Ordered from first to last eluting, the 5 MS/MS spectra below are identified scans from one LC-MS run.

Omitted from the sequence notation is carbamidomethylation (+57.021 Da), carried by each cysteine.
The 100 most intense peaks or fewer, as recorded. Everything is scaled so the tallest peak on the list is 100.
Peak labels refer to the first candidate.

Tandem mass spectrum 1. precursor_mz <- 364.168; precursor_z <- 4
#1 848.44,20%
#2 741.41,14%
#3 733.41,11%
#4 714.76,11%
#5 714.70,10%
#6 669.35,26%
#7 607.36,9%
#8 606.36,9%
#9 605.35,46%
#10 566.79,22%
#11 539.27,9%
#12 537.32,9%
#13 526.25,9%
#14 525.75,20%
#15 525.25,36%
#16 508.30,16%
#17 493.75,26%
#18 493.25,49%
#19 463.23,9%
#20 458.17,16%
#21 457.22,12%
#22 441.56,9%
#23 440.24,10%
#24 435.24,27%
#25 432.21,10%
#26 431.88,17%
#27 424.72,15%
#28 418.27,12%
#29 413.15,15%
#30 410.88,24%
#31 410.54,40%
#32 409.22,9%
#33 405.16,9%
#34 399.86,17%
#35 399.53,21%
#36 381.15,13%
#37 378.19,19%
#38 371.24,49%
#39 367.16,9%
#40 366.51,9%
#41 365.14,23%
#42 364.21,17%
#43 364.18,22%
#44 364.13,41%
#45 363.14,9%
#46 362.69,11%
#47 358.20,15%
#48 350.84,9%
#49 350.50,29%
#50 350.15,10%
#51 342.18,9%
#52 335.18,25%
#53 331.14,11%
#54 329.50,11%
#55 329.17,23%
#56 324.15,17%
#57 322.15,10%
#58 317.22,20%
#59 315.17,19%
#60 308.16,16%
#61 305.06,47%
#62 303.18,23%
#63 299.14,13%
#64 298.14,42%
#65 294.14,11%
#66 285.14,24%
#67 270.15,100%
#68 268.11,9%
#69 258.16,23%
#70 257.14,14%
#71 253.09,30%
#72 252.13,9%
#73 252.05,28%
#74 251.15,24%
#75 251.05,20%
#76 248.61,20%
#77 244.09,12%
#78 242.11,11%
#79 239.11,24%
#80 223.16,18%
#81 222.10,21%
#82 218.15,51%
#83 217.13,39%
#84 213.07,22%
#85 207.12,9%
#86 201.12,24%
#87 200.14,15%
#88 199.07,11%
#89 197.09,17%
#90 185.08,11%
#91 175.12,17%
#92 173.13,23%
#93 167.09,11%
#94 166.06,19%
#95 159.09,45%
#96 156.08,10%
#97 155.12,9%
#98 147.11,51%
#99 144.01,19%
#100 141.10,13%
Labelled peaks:
175.12  y1
258.16  y2-CH4SO
303.18  y5-CH4SO++
322.15  y2
335.18  y5++
350.50  y8+++
350.84  y8+++ iso1
371.24  y3-CH4SO
399.53  y9+++
399.86  y9+++ iso1
405.16  b3
431.88  y10+++
432.21  y10+++ iso1
435.24  y3
493.25  y8-CH4SO++
493.75  y8-CH4SO++ iso1
508.30  y4-CH4SO
525.25  y8++
525.75  y8++ iso1
526.25  y8++ iso2
605.35  y5-CH4SO
606.36  y5-CH4SO iso1
669.35  y5
733.41  y6-CH4SO
848.44  y7-CH4SO
Suggested sequence: CPFHDQPHLM(+15.99)R
Probability correct: 0.90

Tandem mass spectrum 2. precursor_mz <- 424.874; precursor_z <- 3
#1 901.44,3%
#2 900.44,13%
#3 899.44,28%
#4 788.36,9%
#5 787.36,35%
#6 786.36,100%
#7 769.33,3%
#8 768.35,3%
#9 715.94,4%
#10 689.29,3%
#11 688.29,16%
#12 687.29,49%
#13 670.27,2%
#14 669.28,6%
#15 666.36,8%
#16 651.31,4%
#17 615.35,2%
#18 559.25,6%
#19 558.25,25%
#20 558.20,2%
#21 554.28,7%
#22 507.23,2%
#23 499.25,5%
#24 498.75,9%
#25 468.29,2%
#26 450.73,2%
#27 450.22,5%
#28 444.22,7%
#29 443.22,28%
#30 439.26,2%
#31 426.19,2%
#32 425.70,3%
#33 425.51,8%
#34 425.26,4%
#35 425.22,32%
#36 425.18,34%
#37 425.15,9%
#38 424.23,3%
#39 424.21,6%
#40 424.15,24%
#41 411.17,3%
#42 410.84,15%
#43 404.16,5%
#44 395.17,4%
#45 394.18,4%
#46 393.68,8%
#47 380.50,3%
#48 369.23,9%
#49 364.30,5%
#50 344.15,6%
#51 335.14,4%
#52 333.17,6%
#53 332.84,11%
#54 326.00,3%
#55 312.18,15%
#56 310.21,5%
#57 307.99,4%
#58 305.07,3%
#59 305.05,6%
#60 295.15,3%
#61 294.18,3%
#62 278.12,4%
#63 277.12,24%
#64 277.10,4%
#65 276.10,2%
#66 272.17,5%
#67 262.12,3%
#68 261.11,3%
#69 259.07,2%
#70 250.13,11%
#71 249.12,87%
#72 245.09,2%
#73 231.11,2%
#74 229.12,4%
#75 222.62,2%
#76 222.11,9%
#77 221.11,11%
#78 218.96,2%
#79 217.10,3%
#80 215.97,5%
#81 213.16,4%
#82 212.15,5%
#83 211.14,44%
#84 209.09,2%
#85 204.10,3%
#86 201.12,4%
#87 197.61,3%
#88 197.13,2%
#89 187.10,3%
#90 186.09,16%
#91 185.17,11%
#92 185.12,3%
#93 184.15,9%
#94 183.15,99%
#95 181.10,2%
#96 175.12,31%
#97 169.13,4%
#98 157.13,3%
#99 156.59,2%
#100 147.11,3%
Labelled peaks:
156.59  y2++
175.12  y1
183.15  int. PI-CO
184.15  int. PI-CO iso1
185.17  int. IV-CO
201.12  int. VE-CO
211.14  int. PI
212.15  int. PI iso1
213.16  int. IV
229.12  int. VE
249.12  a2
250.13  a2 iso1
277.12  b2
278.12  b2 iso1
295.15  y2-NH3
310.21  int. PIV
312.18  y2
332.84  y8+++
333.17  y8+++ iso1
335.14  y5-H2O++
344.15  y5++
393.68  y6++
394.18  y6++ iso1
439.26  int. EPIV
443.22  y3
444.22  y3 iso1
450.22  y7++
450.73  y7++ iso1
498.75  y8++
499.25  y8++ iso1
554.28  int. PIVED
558.25  y4
559.25  y4 iso1
669.28  y5-H2O
687.29  y5
688.29  y5 iso1
689.29  y5 iso2
768.35  y6-H2O
769.33  y6-NH3
786.36  y6
787.36  y6 iso1
788.36  y6 iso2
899.44  y7
900.44  y7 iso1
901.44  y7 iso2
Suggested sequence: FEPIVEDMHR
Probability correct: 0.99

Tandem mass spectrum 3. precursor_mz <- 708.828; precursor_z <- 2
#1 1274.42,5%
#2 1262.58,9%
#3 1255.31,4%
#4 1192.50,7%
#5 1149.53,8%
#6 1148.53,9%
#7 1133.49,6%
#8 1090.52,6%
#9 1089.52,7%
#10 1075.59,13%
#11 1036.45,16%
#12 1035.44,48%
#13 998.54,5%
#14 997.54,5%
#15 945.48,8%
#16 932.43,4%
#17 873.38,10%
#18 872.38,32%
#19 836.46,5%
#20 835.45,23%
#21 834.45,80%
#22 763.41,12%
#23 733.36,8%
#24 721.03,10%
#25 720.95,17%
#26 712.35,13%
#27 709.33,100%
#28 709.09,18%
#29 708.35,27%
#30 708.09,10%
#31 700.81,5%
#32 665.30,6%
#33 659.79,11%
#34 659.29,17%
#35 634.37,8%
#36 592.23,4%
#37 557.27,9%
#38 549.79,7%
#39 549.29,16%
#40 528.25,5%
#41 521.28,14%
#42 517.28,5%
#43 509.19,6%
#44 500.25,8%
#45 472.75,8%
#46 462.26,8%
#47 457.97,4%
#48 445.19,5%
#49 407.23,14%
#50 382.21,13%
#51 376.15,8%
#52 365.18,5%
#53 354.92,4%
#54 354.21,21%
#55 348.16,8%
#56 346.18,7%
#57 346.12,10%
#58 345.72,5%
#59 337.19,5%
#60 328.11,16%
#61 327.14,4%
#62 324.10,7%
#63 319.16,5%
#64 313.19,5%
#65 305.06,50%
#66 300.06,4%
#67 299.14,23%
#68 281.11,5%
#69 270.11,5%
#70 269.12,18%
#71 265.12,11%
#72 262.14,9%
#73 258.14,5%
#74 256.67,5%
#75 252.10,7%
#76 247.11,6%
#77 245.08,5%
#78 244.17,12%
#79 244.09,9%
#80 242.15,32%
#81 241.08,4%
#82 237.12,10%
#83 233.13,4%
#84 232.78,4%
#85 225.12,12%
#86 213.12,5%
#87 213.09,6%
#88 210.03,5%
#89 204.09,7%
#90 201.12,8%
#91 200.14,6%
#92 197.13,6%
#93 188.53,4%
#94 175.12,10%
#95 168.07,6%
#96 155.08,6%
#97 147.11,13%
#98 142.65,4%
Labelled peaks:
147.11  y1
155.08  b2
252.10  b3-NH3
262.14  y2
269.12  b3
354.21  a4
365.18  b4-NH3
382.21  b4
462.26  y4
528.25  b5-NH3
549.29  y5
712.35  y6
872.38  y7
873.38  y7 iso1
1035.44  y8
1036.45  y8 iso1
1148.53  y9
1149.53  y9 iso1
1262.58  y10
Suggested sequence: GPNLYCYSSIDK
Probability correct: 0.99

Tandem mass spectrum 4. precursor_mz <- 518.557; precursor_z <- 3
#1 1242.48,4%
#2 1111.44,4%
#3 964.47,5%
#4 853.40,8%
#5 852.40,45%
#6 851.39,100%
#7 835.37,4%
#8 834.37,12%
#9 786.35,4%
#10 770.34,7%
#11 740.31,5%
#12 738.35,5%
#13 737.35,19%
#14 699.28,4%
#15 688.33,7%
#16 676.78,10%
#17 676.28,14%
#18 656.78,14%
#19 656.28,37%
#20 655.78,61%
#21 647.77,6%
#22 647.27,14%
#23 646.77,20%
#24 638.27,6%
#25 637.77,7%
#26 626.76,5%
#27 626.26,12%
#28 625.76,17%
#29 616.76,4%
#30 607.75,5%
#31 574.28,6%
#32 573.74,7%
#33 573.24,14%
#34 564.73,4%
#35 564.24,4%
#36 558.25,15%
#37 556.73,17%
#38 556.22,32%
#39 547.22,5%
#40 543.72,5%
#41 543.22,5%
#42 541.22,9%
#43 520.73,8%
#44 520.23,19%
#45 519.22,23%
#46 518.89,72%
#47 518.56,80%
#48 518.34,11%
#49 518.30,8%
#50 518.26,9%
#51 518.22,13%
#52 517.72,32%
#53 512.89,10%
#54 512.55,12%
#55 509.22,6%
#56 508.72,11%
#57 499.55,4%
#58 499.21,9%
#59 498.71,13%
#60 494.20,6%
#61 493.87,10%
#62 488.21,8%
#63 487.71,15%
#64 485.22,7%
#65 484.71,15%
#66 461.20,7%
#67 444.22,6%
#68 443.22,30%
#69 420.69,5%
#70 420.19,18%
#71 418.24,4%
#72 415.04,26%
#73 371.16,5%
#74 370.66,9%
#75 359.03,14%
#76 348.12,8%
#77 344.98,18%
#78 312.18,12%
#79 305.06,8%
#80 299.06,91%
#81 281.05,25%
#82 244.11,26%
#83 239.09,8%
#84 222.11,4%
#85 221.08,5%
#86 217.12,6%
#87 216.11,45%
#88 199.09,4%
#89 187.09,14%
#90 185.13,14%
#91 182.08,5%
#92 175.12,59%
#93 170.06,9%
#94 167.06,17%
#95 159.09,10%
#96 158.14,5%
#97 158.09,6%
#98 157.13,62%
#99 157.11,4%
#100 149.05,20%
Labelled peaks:
157.11  y1-H2O
158.09  y1-NH3
159.09  Imm-W
175.12  y1
216.11  a2
217.12  a2 iso1
222.11  y3++
244.11  b2
312.18  y2
443.22  y3
444.22  y3 iso1
499.55  y11+++
512.55  parent-H2O+++
512.89  parent-H2O+++ iso1
518.56  parent+++
518.89  parent+++ iso1
519.22  parent+++ iso2
541.22  y4-NH3
558.25  y4
573.24  y9-H2O++
573.74  y9-H2O++ iso1
646.77  y10-H2O++
647.27  y10-H2O++ iso1
647.77  y10-H2O++ iso2
655.78  y10++
656.28  y10++ iso1
656.78  y10++ iso2
740.31  y11-NH3++
786.35  y6
1111.44  b9
1242.48  b10
Suggested sequence: GWFEPIVEDMHR with a calcium ion in place of two protons (+37.947 Da); the site is not settled
Probability correct: 0.90

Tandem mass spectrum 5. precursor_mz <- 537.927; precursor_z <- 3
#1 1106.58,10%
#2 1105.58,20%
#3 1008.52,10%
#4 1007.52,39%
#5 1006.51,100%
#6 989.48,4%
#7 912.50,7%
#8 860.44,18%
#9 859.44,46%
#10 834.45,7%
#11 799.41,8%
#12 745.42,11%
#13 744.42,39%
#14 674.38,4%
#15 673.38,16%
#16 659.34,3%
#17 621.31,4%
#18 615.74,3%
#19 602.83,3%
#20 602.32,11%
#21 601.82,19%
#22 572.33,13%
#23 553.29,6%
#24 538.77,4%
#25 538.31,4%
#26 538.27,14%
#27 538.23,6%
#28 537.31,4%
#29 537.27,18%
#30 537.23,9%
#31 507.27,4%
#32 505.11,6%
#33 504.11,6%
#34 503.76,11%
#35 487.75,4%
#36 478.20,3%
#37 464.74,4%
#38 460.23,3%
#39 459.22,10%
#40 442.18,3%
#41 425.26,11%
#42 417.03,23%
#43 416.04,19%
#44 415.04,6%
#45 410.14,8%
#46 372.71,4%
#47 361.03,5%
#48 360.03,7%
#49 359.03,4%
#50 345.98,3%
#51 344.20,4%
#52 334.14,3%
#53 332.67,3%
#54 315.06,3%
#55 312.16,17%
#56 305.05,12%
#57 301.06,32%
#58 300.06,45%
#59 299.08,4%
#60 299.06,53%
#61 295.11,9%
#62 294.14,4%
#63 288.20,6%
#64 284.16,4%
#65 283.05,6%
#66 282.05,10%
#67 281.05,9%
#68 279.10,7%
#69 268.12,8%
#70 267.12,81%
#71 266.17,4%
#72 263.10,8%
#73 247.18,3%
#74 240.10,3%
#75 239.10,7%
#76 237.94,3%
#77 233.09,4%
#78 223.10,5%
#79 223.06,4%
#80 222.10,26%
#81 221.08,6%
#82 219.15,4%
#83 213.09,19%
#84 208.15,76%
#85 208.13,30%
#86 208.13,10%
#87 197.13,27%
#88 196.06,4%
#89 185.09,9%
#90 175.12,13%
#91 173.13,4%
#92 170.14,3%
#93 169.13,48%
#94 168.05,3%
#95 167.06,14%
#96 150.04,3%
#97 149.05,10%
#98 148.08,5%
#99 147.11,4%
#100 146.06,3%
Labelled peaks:
175.12  y1
267.12  a2
268.12  a2 iso1
288.20  y2
295.11  b2
312.16  int. DPV
334.14  int. FDA
344.20  int. PVF
372.71  y6++
410.14  b3
425.26  y3
459.22  int. DPVF
460.23  int. DPVF iso1
503.76  y8++
553.29  y9++
572.33  y4
601.82  y10++
602.32  y10++ iso1
602.83  y10++ iso2
659.34  y11++
673.38  y5
674.38  y5 iso1
744.42  y6
745.42  y6 iso1
859.44  y7
860.44  y7 iso1
989.48  y8-NH3
1006.51  y8
1007.52  y8 iso1
1008.52  y8 iso2
1105.58  y9
1106.58  y9 iso1
Suggested sequence: MYDPVFDATFHLR
Probability correct: 0.99

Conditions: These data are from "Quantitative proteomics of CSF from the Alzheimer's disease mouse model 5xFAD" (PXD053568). Source organism: Mus musculus. The study tests how amyloid pathology in the 5xFAD Alzheimer's disease mouse model changes the cerebrospinal fluid proteome, using an improved CSF collection method. CSF from 7-month-old 5xFAD mice and wild-type littermates (n = 5 each) was analysed by label-free LC-MS/MS with both data-dependent and data-independent acquisition. Sample details: material: cerebrospinal fluid. Protease for the digest: trypsin. Note that the data were acquired on Q Exactive HF with HCD fragmentation.